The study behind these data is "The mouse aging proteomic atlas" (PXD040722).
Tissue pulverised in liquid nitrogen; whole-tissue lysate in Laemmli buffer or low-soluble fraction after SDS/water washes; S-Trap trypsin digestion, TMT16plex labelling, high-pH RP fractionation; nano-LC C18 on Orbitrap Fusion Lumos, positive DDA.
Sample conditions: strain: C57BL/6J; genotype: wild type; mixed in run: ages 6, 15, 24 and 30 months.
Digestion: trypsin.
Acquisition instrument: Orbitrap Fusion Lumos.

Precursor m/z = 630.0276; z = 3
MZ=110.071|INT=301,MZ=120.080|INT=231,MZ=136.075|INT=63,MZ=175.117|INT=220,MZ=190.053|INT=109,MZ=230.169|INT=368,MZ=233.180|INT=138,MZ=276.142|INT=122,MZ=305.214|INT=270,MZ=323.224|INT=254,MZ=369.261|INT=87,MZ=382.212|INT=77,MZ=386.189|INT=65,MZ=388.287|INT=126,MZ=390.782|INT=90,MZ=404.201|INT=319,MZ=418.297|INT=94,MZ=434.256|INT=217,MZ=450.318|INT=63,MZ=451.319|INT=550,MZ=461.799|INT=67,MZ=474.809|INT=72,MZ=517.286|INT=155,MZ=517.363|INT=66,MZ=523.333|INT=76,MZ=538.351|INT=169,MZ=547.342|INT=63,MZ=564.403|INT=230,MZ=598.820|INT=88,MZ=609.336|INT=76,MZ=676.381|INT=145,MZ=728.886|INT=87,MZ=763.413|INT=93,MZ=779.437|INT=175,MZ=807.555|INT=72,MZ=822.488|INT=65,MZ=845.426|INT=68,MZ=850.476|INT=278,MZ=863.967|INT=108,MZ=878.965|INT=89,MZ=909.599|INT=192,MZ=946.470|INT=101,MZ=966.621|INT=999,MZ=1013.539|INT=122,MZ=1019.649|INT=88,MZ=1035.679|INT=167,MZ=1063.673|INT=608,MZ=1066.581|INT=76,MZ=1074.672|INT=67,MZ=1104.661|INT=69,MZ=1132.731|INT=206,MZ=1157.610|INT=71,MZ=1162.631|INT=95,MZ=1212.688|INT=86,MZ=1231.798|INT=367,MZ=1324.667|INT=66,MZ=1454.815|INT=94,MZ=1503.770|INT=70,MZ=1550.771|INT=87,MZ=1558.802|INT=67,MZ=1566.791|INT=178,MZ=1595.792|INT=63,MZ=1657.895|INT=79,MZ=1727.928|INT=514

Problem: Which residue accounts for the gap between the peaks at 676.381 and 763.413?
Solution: gap=87.032; residue=serine (S); residue mass=87.032

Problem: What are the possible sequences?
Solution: [TMTpro]-ELESFREELK[TMTpro] - 0.99

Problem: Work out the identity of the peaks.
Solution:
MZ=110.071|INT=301 [none],MZ=120.080|INT=231 [imm(F)],MZ=136.075|INT=63 [none],MZ=175.117|INT=220 [none],MZ=190.053|INT=109 [none],MZ=230.169|INT=368 [none],MZ=233.180|INT=138 [none],MZ=276.142|INT=122 [none],MZ=305.214|INT=270 [cleaved tag],MZ=323.224|INT=254 [none],MZ=369.261|INT=87 [none],MZ=382.212|INT=77 [none],MZ=386.189|INT=65 [none],MZ=388.287|INT=126 [none],MZ=390.782|INT=90 [none],MZ=404.201|INT=319 [none],MZ=418.297|INT=94 [none],MZ=434.256|INT=217 [b1],MZ=450.318|INT=63 [none],MZ=451.319|INT=550 [y1],MZ=461.799|INT=67 [none],MZ=474.809|INT=72 [none],MZ=517.286|INT=155 [none],MZ=517.363|INT=66 [none],MZ=523.333|INT=76 [none],MZ=538.351|INT=169 [none],MZ=547.342|INT=63 [b2],MZ=564.403|INT=230 [y2],MZ=598.820|INT=88 [none],MZ=609.336|INT=76 [none],MZ=676.381|INT=145 [b3],MZ=728.886|INT=87 [none],MZ=763.413|INT=93 [b4],MZ=779.437|INT=175 [none],MZ=807.555|INT=72 [none],MZ=822.488|INT=65 [y4],MZ=845.426|INT=68 [none],MZ=850.476|INT=278 [none],MZ=863.967|INT=108 [none],MZ=878.965|INT=89 [none],MZ=909.599|INT=192 [none],MZ=946.470|INT=101 [none],MZ=966.621|INT=999 [none],MZ=1013.539|INT=122 [none],MZ=1019.649|INT=88 [none],MZ=1035.679|INT=167 [none],MZ=1063.673|INT=608 [none],MZ=1066.581|INT=76 [b6],MZ=1074.672|INT=67 [none],MZ=1104.661|INT=69 [none],MZ=1132.731|INT=206 [none],MZ=1157.610|INT=71 [none],MZ=1162.631|INT=95 [none],MZ=1212.688|INT=86 [y7],MZ=1231.798|INT=367 [none],MZ=1324.667|INT=66 [b8],MZ=1454.815|INT=94 [y9],MZ=1503.770|INT=70 [none],MZ=1550.771|INT=87 [none],MZ=1558.802|INT=67 [none],MZ=1566.791|INT=178 [none],MZ=1595.792|INT=63 [none],MZ=1657.895|INT=79 [none],MZ=1727.928|INT=514 [none]

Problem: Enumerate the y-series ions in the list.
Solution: y1, y2, y4, y7 and y9.

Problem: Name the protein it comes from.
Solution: Alpha-2-macroglobulin receptor-associated protein (Lrpap1, P55302), residues 276 to 285.